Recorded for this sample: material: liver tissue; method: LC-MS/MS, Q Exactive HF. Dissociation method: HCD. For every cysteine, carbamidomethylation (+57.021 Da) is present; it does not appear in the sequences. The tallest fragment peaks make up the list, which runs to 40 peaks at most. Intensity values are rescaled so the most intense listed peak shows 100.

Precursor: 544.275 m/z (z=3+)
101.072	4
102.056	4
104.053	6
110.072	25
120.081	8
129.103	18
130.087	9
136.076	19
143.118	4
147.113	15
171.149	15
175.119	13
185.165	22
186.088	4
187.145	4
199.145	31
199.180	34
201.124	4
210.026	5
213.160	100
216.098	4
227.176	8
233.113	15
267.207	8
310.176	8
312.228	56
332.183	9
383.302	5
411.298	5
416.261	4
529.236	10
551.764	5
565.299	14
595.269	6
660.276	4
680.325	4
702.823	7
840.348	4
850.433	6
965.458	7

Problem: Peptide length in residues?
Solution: 15 residues.

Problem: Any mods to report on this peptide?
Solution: None.

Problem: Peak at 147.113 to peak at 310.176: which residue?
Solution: Observed 163.063, residue mass 163.063, matched to tyrosine (Y).

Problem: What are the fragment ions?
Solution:
| m/z | ion |
|---|---|
| 147.113 | y1 |
| 310.176 | y2 |
| 565.299 | y5 |
| 680.325 | y6 |
| 850.433 | y8 |
| 965.458 | y9 |
| 551.764 | y10^2 |
| 702.823 | y13^2 |
| 227.176 | b2 |
| 129.103 | y1-H2O |
| 130.087 | y1-NH3 |
| 199.180 | a2 |
| 110.072 | Imm-H |
| 136.076 | Imm-Y |

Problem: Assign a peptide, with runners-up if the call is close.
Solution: LLTNSHDGLDGPTYK
How sure: high, 99%

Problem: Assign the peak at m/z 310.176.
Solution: The identity of the m/z 310.176 peak is y2: the last 2 residues (YK), charge 1+.